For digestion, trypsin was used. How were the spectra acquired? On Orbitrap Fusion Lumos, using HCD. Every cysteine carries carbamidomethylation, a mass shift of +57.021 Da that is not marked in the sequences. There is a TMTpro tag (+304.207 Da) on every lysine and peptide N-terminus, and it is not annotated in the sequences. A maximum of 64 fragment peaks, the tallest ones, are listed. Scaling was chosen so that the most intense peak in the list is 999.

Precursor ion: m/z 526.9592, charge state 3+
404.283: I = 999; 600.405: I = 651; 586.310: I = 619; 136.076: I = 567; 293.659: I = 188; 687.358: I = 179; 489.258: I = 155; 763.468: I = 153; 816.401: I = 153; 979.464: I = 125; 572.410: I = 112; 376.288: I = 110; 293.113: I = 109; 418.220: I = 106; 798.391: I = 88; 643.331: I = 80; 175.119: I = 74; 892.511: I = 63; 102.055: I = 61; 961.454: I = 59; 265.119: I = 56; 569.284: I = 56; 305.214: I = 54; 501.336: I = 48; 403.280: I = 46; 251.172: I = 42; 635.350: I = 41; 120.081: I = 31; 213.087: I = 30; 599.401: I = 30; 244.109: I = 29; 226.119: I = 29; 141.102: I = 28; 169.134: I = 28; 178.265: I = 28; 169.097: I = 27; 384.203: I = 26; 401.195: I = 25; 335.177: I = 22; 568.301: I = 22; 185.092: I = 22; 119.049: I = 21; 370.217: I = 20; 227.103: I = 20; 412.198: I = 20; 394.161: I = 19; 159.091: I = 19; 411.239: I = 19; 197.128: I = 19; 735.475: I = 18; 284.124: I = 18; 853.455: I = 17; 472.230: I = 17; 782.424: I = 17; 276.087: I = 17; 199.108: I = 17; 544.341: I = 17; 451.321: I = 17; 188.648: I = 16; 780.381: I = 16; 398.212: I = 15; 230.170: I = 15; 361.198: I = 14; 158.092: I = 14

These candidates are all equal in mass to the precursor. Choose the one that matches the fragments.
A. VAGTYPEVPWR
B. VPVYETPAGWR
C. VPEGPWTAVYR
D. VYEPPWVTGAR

B, which is VPVYETPAGWR.

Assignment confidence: 0.99
Identified fragments:
ion	m/z
E immonium	102.055
Y immonium	136.076
internal PA-CO	141.102
y1-NH3	158.092
W immonium	159.091
internal PA	169.097
internal PV-CO	169.134
y1	175.119
internal PV	197.128
internal TP	199.108
internal PAG	226.119
internal GW	244.109
internal YE-CO	265.119
internal YE	293.113
y5++	293.659
whole tag	305.214
y6-H2O++	335.177
y2	361.198
a1	376.288
internal YET	394.161
y3-NH3	401.195
b1	404.283
internal PAGW	412.198
y3	418.220
y4-NH3	472.230
y4	489.258
b2	501.336
y5-NH3	569.284
a3	572.410
y5	586.310
b3	600.405
y6	687.358
a4	735.475
b4	763.468
y7-H2O	798.391
y7	816.401
b5	892.511
y8-H2O	961.454
y8	979.464